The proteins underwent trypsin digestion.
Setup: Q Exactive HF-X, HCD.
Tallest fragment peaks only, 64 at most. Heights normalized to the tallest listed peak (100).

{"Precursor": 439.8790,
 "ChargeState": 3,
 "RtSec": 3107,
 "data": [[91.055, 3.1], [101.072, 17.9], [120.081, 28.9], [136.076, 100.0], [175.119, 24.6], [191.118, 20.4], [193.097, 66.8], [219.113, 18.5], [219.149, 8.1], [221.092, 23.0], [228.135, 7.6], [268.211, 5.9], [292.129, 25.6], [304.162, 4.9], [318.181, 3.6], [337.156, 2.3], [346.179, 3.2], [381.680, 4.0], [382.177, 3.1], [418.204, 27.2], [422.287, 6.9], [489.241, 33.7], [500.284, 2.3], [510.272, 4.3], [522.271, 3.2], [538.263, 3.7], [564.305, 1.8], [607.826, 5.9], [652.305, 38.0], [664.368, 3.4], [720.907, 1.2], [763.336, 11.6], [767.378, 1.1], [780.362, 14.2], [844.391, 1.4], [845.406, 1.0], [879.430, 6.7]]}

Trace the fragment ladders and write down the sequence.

The precursor at m/z 439.8790 with charge 3+ has a neutral mass of 1316.615 Da.

y series, read from the C-terminus, beginning at water plus a proton (19.018):
y1 175.119: +156.101 = R
y2 304.162: +129.043 = E
y3 418.204: +114.042 = N
y4 489.241: +71.037 = A
y5 652.305: +163.064 = Y
y6 780.362: +128.057 = Q
y7 879.430: +99.068 = V
MH+ exceeds the last y ion by 438.19, corresponding to an unread stretch

b ladder, read from the N-terminal end, beginning with a proton (1.007):
b2 221.092: +220.085 = a gap, perhaps G + Y
b3 292.129: +71.037 = A
b5 538.263: +246.134 = a gap, perhaps F + V

Given the precursor mass, the b ion at 292.129 and the y ion at 879.430 break bonds that are 147.07 apart: F

That gives [gap 220.085]AFVQYANER; these steps do not settle the rest.

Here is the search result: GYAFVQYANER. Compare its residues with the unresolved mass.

GY weighs 220.085, for the gap of 220.085.
Peptide mass: 1316.615 Da (calculated).

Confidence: 0.99
Fragment ions: 101.072 = imm. Q; 120.081 = imm. F; 136.076 = imm. Y; 175.119 = y1; 191.118 = int(AF-CO); 193.097 = a2; 219.113 = int(AF); 221.092 = b2; 228.135 = int(VQ); 292.129 = b3; 304.162 = y2; 318.181 = int(AFV); 381.680 = y6-H2O^2; 382.177 = int(YAF); 418.204 = y3; 489.241 = y4; 510.272 = a5; 538.263 = b5; 652.305 = y5; 763.336 = y6-NH3; 780.362 = y6; 879.430 = y7